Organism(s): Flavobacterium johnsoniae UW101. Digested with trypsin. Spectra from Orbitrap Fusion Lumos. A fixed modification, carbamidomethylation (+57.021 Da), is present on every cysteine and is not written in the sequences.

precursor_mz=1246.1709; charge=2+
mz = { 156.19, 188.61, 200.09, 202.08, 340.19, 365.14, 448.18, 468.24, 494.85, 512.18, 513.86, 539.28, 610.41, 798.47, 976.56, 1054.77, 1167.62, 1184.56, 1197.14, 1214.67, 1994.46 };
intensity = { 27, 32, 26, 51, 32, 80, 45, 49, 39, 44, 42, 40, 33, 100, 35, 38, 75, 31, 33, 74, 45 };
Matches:
1) SNYM[Oxidation]VGLKEDKVVLTPLEQAIK, probability 0.60
Peak identities:
- y7+, 798.47
- b2+, 202.08
- b3+, 365.14
- b4+, 512.18
- b4-CH4SO+, 448.18
- PLE internal, 340.19
- PLEQ internal, 468.24
- PLEQA internal, 539.28